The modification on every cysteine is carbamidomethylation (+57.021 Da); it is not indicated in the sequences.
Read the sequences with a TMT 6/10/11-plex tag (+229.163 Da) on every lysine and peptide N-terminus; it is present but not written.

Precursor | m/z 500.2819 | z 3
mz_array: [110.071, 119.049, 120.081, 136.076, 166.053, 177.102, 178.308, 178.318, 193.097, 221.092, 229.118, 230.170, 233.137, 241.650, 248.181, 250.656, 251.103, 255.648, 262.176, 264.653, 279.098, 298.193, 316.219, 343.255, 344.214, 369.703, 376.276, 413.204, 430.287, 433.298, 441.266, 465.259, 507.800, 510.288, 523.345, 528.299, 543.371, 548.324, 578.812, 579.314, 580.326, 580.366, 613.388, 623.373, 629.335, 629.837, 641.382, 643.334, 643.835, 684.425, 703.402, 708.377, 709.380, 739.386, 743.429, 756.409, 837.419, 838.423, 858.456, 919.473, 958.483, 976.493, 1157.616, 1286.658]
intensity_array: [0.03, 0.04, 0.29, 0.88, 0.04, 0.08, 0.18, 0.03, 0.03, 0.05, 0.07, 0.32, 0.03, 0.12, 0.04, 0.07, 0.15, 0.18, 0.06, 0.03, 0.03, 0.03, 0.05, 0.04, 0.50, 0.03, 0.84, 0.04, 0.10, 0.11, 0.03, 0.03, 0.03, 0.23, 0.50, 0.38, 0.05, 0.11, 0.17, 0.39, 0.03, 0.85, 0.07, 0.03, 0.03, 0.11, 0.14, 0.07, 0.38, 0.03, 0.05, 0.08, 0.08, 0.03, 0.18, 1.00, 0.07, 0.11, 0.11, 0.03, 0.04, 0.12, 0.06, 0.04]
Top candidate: NPSLDYGFK
Certainty: 0.99
Modifications: only the fixed ones; Molecular formula: C64[13C]8H109N13[15N]2O19; Calculated mass: 1497.8233 Da; Matched intensity: 70%; Order not shown by the fragments: none
Interpreted peaks: y1 376.276 | y2 523.345 | y2^2+ 262.176 | y3 580.366 | y4 743.429 | y5 858.456 | b1 344.214 | b2 441.266 | b3 528.299 | b4 641.382 | b5 756.409 | b6 919.473 | b7 976.493 | b3-H2O 510.288 | b4-H2O 623.373 | b5-NH3 739.386 | b7-H2O 958.483 | a1 316.219 | a4 613.388 | int. YG-CO 193.097 | int. YG 221.092 | int. LD 229.118 | int. DY-CO 251.103 | int. DY 279.098 | int. PSLD 413.204 | imm F 120.081 | imm Y 136.076 | tag ion 230.170

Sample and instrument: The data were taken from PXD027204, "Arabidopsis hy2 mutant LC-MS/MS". Source organism: Arabidopsis thaliana. Conditions of this sample: strain: Col-4; material: seedlings; genotype: wild type; medium: half-strength Murashige and Skoog, 1% sucrose, agar; fraction: 5. The digestion used trypsin. Precursors were fragmented using HCD; instrument: Orbitrap Fusion Lumos.